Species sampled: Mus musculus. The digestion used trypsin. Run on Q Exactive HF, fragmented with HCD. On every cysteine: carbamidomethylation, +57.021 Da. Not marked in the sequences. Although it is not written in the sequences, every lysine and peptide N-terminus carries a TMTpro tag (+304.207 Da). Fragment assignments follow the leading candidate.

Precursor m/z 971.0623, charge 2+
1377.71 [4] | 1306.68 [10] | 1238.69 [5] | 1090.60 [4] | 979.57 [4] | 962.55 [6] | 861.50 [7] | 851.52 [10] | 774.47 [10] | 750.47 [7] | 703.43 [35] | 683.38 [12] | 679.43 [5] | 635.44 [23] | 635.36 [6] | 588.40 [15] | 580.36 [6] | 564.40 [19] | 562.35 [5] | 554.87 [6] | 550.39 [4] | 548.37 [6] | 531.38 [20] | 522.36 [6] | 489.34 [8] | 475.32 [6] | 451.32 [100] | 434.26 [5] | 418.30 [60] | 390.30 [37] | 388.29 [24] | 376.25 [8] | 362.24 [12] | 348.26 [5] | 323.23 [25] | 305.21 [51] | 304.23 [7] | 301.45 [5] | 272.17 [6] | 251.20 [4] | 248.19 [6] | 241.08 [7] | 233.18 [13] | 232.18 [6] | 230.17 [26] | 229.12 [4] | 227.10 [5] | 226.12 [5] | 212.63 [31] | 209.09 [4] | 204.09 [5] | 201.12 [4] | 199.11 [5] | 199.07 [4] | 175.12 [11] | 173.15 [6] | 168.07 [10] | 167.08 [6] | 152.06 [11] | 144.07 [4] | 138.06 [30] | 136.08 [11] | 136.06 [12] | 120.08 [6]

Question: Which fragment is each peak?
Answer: 305.21 = tag ion; 390.30 = a1; 418.30 = b1; 451.32 = y1; 531.38 = b2; 564.40 = y2; 588.40 = b3; 635.44 = y3; 703.43 = b4; 750.47 = y4; 774.47 = b5; 851.52 = y5; 861.50 = b6; 962.55 = b7; 979.57 = y6; 1090.60 = b8; 1238.69 = y9; 1306.68 = b10; 1377.71 = b11

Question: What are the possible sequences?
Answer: IIGDASTQTDALK, 0.99

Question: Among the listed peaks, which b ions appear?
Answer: b1, b2, b3, b4, b5, b6, b7, b8, b10 and b11.